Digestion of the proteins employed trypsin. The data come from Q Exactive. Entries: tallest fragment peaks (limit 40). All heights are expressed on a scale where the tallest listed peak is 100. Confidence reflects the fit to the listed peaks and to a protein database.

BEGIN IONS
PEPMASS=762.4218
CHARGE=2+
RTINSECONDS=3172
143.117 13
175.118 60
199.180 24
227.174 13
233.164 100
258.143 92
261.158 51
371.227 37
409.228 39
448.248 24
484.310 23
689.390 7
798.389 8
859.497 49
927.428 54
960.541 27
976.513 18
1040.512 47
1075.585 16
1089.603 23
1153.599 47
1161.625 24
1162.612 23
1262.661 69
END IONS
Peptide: TGVILIEEM(ox)LPHR (0.90)
Modified residues: oxidation on M9
Elemental formula: C67H114N18O20S
Theoretical neutral mass: 1522.8177 Da
Precursor mass error: +7.4 ppm
Share of listed intensity explained: 55%
Backbone bonds with an ion: 7 of 12
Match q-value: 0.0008
Neutral mass: 1522.829 Da
Fragment assignments: b3 = 258.14, y1 = 175.12, y7 = 927.43, y8 = 1040.51, y9 = 1153.60, y3 = 409.23, b4 = 371.23, internal-IL-28 = 199.18, b5 = 484.31, y9-64 = 1089.60, y8-64 = 976.51, internal-IL = 227.17, y6 = 798.39